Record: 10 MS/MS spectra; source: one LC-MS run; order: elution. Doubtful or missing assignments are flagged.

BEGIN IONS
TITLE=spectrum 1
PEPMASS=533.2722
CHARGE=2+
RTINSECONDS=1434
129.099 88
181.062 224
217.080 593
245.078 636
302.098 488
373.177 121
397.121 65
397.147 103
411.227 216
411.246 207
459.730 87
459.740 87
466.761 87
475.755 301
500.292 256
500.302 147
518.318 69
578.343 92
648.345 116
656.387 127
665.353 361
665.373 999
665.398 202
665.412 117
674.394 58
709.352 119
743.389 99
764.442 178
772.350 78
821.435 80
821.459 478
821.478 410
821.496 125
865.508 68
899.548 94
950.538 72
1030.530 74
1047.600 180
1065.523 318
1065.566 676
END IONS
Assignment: DEGVSQRKF
Posterior probability: 0.99
Assigned peaks: 217.080 (a_2), 245.078 (b_2), 302.098 (b_3), 411.227 (y_7^2+), 475.755 (y_8^2+), 500.292 (internal SQRK), 578.343 (y_4), 648.345 (y_5-NH3), 665.373 (y_5), 764.442 (y_6), 772.350 (b_7), 821.459 (y_7)

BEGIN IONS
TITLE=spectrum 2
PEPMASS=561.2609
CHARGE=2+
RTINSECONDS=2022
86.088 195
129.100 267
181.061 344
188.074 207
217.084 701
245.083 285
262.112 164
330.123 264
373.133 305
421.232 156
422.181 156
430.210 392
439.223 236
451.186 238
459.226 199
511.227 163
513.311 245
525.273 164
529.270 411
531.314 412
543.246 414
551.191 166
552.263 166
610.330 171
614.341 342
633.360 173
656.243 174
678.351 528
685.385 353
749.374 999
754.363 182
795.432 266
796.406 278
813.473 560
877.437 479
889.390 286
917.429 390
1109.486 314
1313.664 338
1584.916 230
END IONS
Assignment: DEQAM[Oxidation]ARVW
Posterior probability: 0.99
Assigned peaks: 217.084 (a_2), 373.133 (b_3), 439.223 (y_7^2+), 531.314 (y_4), 614.341 (y_5-CH4SO), 678.351 (y_5), 685.385 (y_6-CH4SO), 749.374 (y_6), 877.437 (y_7), 917.429 (b_8)

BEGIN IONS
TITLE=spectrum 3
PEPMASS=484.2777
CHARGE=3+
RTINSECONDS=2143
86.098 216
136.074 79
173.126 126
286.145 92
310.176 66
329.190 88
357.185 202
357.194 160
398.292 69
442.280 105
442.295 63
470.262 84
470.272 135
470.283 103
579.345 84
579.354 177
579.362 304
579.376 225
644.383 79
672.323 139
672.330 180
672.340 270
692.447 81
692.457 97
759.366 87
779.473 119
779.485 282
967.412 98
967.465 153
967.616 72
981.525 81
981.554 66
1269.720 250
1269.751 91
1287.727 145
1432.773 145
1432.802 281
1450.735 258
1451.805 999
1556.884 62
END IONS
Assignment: REAISDSLLRKY
Posterior probability: 0.99
Assigned peaks: 86.098 (imm L/I), 136.074 (imm Y), 310.176 (y_2), 329.190 (a_3), 357.185 (b_3), 442.280 (a_4), 470.272 (b_4), 579.362 (y_4), 672.330 (b_6), 692.447 (y_5), 759.366 (b_7), 779.473 (y_6), 981.525 (y_8), 1269.720 (b_11)

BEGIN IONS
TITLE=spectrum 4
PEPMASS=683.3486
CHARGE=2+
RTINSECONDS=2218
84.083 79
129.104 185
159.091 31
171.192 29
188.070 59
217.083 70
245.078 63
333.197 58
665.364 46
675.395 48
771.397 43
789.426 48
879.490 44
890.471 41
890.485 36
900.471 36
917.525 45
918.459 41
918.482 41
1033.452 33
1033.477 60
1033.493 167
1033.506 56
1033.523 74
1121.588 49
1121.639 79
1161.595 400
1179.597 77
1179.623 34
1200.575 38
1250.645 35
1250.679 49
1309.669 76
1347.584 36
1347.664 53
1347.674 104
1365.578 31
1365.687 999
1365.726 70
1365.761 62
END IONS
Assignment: DEIERKFDKW
Posterior probability: 0.99
Assigned peaks: 159.091 (imm W), 217.083 (a_2), 245.078 (b_2), 333.197 (y_2), 771.397 (b_6), 879.490 (y_6), 890.471 (a_7), 900.471 (b_7-H2O), 918.459 (b_7), 1033.493 (b_8), 1121.588 (y_8), 1161.595 (b_9), 1250.645 (y_9)

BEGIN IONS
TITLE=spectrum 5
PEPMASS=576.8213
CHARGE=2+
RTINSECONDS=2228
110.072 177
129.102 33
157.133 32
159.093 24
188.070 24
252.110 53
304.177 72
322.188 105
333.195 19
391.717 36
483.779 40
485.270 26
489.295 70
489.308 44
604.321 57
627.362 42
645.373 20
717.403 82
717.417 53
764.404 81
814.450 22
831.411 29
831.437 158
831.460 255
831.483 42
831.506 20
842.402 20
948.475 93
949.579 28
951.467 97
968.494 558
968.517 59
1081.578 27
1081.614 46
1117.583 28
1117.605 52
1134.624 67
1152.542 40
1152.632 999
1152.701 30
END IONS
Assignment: ALHNLDRKW
Posterior probability: 0.99
Assigned peaks: 110.072 (imm H), 157.133 (a_2), 159.093 (imm W), 304.177 (b_3-H2O), 322.188 (b_3), 333.195 (y_2), 489.295 (y_3), 604.321 (y_4), 717.403 (y_5), 831.437 (y_6), 951.467 (y_7-NH3), 968.517 (y_7), 1081.578 (y_8), 1152.632 (parent)

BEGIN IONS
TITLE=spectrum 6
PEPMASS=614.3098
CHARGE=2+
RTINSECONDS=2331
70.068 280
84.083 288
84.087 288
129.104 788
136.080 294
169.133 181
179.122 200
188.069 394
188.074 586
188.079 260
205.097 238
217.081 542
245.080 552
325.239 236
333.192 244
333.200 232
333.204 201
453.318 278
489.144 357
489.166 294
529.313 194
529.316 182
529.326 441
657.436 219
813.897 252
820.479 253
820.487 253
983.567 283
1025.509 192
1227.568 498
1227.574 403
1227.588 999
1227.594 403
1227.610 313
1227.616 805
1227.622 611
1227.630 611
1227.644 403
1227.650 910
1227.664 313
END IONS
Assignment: DEYYKPVKW
Posterior probability: 0.99
Assigned peaks: 205.097 (y_1), 217.081 (a_2), 245.080 (b_2), 333.192 (y_2), 529.313 (y_4), 820.479 (y_6), 1227.610 (parent)

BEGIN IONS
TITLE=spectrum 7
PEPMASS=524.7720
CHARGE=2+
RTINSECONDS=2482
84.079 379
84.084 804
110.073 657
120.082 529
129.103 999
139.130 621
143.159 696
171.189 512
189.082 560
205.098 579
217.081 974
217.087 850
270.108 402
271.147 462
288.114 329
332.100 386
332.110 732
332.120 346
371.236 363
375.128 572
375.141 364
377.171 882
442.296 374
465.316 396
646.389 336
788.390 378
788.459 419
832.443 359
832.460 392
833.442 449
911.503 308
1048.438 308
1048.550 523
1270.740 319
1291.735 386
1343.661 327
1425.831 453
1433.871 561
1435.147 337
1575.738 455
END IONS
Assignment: SEDATIKVW
Posterior probability: 0.95
Assigned peaks: 205.098 (y_1), 217.081 (b_2), 332.110 (b_3), 646.389 (y_5), 832.460 (y_7)

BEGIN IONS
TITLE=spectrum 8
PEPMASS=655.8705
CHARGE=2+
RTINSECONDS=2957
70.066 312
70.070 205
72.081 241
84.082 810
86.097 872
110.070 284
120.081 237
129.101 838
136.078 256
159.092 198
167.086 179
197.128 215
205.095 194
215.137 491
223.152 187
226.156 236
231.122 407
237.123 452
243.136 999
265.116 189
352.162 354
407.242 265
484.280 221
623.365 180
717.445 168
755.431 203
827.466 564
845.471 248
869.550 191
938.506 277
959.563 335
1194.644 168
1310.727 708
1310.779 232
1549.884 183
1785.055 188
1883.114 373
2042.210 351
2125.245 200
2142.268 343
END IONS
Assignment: IEIQPKHIFW
Posterior probability: 0.90
Assigned peaks: 70.066 (imm P), 84.082 (imm K-NH3), 86.097 (imm L/I), 110.070 (imm H), 120.081 (imm F), 159.092 (imm W), 205.095 (y_1), 215.137 (a_2), 243.136 (b_2), 352.162 (y_2), 484.280 (b_4), 623.365 (internal PKHIF), 827.466 (y_6), 938.506 (y_7-NH3), 959.563 (b_8), 1310.727 (parent)

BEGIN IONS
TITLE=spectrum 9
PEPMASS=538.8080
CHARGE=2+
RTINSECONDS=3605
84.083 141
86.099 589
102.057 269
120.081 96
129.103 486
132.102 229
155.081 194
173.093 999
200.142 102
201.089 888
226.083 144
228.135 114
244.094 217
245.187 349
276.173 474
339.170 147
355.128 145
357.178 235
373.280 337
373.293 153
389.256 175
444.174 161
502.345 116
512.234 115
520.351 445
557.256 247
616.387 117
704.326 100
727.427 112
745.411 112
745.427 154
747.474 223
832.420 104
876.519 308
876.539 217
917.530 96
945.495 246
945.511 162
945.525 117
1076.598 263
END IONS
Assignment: AEENLFKLI
Posterior probability: 0.99
Assigned peaks: 86.099 (imm L/I), 120.081 (imm F), 132.102 (y_1), 173.093 (a_2), 201.089 (b_2), 226.083 (internal EN-H2O), 228.135 (internal NL), 244.094 (internal EN), 245.187 (y_2), 276.173 (internal FK), 357.178 (internal ENL), 373.280 (y_3), 389.256 (internal LFK), 444.174 (b_4), 520.351 (y_4), 557.256 (b_5), 704.326 (b_6), 747.474 (y_6), 832.420 (b_7), 876.519 (y_7), 945.511 (b_8), 1076.598 (parent)

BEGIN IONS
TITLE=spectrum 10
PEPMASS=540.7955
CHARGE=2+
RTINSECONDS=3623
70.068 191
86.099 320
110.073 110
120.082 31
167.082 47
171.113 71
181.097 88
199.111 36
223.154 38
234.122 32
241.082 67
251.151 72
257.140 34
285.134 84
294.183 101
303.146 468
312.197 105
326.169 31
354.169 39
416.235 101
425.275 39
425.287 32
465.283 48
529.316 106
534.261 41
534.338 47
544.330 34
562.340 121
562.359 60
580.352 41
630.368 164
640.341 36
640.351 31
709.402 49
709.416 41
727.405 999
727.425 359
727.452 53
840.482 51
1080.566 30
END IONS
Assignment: [Gln->pyro-Glu]-QEILIPTHF
Posterior probability: 0.60
Not ruled out: other - 0.40
Assigned peaks: 70.068 (imm P), 86.099 (imm L/I), 110.073 (imm H), 120.082 (imm F), 241.082 (b_2), 285.134 (y_2-H2O), 303.146 (y_2), 326.169 (a_3), 354.169 (b_3), 425.275 (internal LIPT), 709.402 (y_6-H2O), 727.405 (y_6), 840.482 (y_7), 1080.566 (parent)

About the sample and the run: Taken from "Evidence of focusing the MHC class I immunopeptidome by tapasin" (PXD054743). The sample analysed here came from Homo sapiens. The study asks whether the peptide-editing chaperone tapasin focuses the MHC class I peptide repertoire toward high-affinity ligands. MHC class I peptides were eluted from 721.220 cells engineered to express tapasin and one of three closely related allomorphs: HLA-B*44:02 (tapasin dependent), HLA-B*44:05 (tapasin independent) or HLA-B*44:05 W147A (tapasin dependent). The peptides of each line were fractionated into pools and analysed by mass spectrometry. Conditions of this sample: strain: LCL 721.220; material: B-lymphoblast cell line; genotype: HLA-B*44:02 with tapasin; extract: MHC class I immunoaffinity purified peptides, acid eluted; fraction: 7. Measurement was carried out with no protease digestion. The data come from TripleTOF 5600.